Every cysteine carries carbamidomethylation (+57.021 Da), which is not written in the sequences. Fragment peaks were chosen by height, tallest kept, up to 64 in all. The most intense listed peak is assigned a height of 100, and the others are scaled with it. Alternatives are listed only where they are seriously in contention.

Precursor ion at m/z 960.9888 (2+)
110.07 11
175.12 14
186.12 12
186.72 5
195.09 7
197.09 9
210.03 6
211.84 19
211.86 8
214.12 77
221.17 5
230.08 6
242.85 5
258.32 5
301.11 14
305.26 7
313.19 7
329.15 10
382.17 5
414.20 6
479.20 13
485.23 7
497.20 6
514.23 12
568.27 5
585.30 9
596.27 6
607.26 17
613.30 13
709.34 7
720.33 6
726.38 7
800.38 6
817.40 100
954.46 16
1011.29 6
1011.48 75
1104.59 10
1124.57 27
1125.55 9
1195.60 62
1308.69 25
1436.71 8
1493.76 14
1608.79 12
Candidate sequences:
1) VNVN[Deamidated]GGAIAIGHPIGASGCR - 0.99
Modifications: deamidation on N4 | Mass error: -0.3 ppm | Share of listed intensity explained: 84% | Cleavages seen: 14 of 19 | Protein's organism: Cupriavidus necator | Measured neutral mass: 1919.963 Da | Stretches of unproven order: V1-N2, G6-A7, G15-A16, S17-C19
Peak identities:
imm(H) 110.07
y1 175.12
a2 186.12
int. GH 195.09
b2-NH3 197.09
b2 214.12
int. N[Deamidated]GG 230.08
int. N[Deamidated]GGA 301.11
b3 313.19
int. NVN[Deamidated] 329.15
y4 479.20
b5 485.23
a7 585.30
b7-NH3 596.27
y6 607.26
b7 613.30
b8-NH3 709.34
y7 720.33
b8 726.38
y8-NH3 800.38
y8 817.40
y9 954.46
y10 1011.48
b12 1104.59
y11 1124.57
y12 1195.60
y13 1308.69
y16 1493.76
y17 1608.79

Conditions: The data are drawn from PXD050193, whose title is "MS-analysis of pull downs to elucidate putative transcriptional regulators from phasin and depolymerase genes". The analysed material came from Cupriavidus necator H16. Cleaved with trypsin. Which instrument? Q Exactive HF. Multiply charged fragments may be listed at their singly charged m/z, since the data were charge-deconvoluted.